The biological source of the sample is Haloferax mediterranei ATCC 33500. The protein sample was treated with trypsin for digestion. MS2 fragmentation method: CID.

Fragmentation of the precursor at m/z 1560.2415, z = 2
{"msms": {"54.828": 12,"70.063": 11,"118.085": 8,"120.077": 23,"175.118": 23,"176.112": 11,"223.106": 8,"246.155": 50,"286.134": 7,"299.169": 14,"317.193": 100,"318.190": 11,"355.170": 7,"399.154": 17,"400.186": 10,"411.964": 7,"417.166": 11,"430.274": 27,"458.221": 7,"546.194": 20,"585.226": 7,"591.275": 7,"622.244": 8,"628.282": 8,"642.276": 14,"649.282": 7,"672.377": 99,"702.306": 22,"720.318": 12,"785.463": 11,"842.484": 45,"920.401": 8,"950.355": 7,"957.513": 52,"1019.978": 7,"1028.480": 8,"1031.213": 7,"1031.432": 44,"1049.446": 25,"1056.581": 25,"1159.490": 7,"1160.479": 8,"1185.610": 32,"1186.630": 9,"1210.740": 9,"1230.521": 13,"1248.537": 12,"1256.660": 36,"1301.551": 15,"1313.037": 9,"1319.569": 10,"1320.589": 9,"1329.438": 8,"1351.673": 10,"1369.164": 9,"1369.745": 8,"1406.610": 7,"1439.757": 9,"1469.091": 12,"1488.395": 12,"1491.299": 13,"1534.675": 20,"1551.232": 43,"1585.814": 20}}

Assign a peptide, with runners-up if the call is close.
- EAGFESVDDVQAASQSELAEVDGIGNALAAR | very high

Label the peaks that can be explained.
y(3) 317.193, y(7) 672.377, y(10) 957.513, y(2) 246.155, y(9) 842.484, b(10)-H2O 1031.432, prec-H2O^2+ 1551.232, y(13) 1256.660, y(12) 1185.610, y(4) 430.274, b(10) 1049.446, y(11) 1056.581, y(1) 175.118, b(7)-H2O 702.306, b(15) 1534.675, y(16) 1585.814, b(13)-H2O 1301.551, VQA internal 299.169, b(12)-H2O 1230.521, b(12) 1248.537, b(7) 720.318, y(8) 785.463, b(13) 1319.569, b(11)-NH3 1160.479, y(14) 1369.745, QSEL internal 458.221, b(11)-H2O 1159.490, b(14) 1406.610